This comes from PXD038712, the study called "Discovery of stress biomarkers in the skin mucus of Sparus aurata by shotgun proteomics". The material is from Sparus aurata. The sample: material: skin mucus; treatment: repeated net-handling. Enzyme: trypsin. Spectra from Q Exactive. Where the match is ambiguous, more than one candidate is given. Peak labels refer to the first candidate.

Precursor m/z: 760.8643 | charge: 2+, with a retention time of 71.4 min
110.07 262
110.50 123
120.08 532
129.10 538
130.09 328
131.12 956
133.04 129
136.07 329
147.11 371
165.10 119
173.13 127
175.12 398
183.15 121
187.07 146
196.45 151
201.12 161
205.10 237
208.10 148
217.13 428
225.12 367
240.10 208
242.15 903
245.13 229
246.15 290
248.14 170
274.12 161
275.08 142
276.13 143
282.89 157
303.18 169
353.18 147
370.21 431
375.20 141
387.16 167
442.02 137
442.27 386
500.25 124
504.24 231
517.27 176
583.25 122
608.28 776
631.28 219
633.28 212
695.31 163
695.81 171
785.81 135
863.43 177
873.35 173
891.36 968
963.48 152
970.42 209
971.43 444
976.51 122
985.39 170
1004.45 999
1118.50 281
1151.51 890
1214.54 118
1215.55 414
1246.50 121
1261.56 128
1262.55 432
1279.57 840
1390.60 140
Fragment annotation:
175.12,y1+ +R
246.15,y2+ +A
375.20,y3+ +E
504.24,y4+ +E
633.28,y5+ +E
891.36,y7+ +EE
1004.45,y8+ +L
1151.51,y9+ +F
1279.57,y10+ +Q
242.15,b2+ +LQ
370.21,b3+ +Q
517.27,b4+ +F
873.35,y7-H2O+
1261.56,y10-H2O+
1262.55,y10-NH3+
631.28,y10-H2O++
1390.60,y11-NH3+
695.31,y11-H2O++
225.12,b2-NH3+
353.18,b3-NH3+
500.25,b4-NH3+
248.14,QF-CO internal
276.13,QF internal
120.08,immonium F
695.81,y11-H2O++ isotope
Suggested sequence: LQQFLEEEEEAR (secure)
Modifications: none
Chemical formula: C65H101N17O25
Theoretical neutral mass: 1519.7155 Da
Error: -0.9 ppm
Matched intensity: 49%
Backbone bonds with an ion: 9 of 11
Neutral mass: 1519.714 Da
Residues the ladder does not order: L1-Q2